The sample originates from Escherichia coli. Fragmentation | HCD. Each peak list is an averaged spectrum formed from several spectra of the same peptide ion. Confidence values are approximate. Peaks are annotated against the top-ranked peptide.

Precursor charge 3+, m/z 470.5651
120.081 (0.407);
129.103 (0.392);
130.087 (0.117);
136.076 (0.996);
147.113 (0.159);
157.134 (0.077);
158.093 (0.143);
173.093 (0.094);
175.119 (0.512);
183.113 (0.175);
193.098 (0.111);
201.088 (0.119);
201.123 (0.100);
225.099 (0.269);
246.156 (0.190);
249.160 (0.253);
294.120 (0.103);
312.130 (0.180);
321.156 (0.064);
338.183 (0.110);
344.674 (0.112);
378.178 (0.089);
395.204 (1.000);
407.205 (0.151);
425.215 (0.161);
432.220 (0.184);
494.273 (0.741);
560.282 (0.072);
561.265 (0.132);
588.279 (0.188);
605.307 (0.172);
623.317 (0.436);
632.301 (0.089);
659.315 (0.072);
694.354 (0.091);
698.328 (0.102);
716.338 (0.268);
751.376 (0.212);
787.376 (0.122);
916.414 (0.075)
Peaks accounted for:
m/z 395.204: y3
m/z 136.076: imm. Y
m/z 494.273: y4
m/z 175.119: y1
m/z 623.317: y5
m/z 225.099: b2
m/z 716.338: b7
m/z 751.376: y7
m/z 588.279: b5
m/z 312.130: b3
m/z 183.113: int. SL-H2O
m/z 605.307: y5-H2O
m/z 425.215: b4
m/z 407.205: b4-H2O
m/z 158.093: y1-NH3
m/z 787.376: b8
m/z 201.088: int. AE
m/z 338.183: y2
m/z 294.120: b3-H2O
m/z 698.328: b7-H2O
m/z 201.123: int. SL
m/z 173.093: int. AE-CO
m/z 694.354: y6
m/z 378.178: y3-NH3
m/z 916.414: b9
m/z 659.315: b6
m/z 560.282: a5
m/z 321.156: y2-NH3
Possible sequences:
  SHSLYAGAEVGYR (99%)
Theoretical neutral mass: 1408.6735 Da
Intensity explained: 75%